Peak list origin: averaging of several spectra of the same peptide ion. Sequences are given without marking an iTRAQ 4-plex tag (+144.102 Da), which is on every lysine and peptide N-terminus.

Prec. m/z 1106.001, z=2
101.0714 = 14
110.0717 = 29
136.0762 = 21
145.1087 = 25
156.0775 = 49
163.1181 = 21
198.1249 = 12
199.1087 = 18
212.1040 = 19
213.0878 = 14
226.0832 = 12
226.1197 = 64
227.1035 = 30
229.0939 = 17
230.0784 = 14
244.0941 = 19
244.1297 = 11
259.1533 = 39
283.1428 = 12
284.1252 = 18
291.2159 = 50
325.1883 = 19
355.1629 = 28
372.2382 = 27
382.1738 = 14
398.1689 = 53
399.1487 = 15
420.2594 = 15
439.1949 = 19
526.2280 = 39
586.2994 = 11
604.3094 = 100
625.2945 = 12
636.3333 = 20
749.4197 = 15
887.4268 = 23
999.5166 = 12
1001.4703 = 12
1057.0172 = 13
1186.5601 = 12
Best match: NIIS(ph)TDDNDSYLSEEK (0.70); NIIST(ph)DDNDSYLSEEK (0.20)
Marked peaks (top candidate): [(291.2159, "y1"), (420.2594, "y2"), (636.3333, "y4"), (749.4197, "y5"), (999.5166, "y7"), (259.1533, "b1"), (372.2382, "b2"), (1057.0172, "parent-H3PO4++"), (136.0762, "immonium Y"), (145.1087, "cleaved tag")]

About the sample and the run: Organism(s): Plasmodium falciparum. Fragmentation = HCD.